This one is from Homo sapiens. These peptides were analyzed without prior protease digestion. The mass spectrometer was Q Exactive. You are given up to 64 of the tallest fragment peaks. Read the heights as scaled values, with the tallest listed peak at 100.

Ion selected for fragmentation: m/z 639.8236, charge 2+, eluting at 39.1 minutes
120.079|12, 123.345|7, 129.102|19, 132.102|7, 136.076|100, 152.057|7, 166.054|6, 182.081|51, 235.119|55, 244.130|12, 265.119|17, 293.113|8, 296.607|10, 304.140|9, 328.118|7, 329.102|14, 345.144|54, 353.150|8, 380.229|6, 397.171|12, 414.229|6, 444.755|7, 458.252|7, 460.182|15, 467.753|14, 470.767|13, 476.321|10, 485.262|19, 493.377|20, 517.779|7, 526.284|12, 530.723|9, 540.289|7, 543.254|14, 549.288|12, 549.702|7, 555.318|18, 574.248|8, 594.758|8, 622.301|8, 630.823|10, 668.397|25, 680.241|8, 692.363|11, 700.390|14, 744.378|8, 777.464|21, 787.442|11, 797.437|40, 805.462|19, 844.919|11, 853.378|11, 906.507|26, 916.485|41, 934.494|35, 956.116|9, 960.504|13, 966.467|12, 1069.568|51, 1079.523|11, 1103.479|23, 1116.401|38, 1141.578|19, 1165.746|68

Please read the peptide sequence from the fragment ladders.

The neutral mass of the precursor (m/z 639.8236, 2+) is 1277.633 Da.

y series read C-terminus first; origin at water plus a proton (19.018):
y1 182.081: +163.063 = Y
y2 345.144: +163.063 = Y
y ion 1141.578: +796.434 = residues left unassigned
Gap from the last y ion to MH+: 137.06 = H

b fragments, read from the N-terminus, starting with one proton (1.007):
b2 235.119: +234.112 = a gap that may be A + Y, or F + S, or H + P (this step gives no order)
b ion 692.363: +457.244 = residues left unassigned
b ion 805.462: +113.099 = L/I
b ion 934.494: +129.032 = E
Between the last b ion and the whole peptide (MH+ - H2O): 326.14 = maybe Y + Y

Between the cleavages of b 235.119 and y 1141.578, by the precursor mass: 97.05 = P

That gives HP<457.244>LEYY; these steps do not settle the rest. L = Leu or Ile.

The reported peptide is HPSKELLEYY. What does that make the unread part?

- SKEL: calculated 457.254, observed 457.244
Calculated mass 1277.629 Da; observed 1277.633 Da.

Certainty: 99%
Fragment ions: [(182.081, "y1 +Y"), (345.144, "y2 +Y"), (1141.578, "y9"), (235.119, "b2 +HP"), (692.363, "b6"), (805.462, "b7 +L"), (934.494, "b8 +E"), (467.753, "b8++"), (549.288, "b9++ +Y"), (304.140, "b3-H2O"), (787.442, "b7-H2O"), (916.485, "b8-H2O"), (777.464, "a7"), (906.507, "a8"), (630.823, "prec-H2O++"), (485.262, "int. ELLE"), (555.318, "int. PSKEL"), (668.397, "int. PSKELL"), (136.076, "immonium Y")]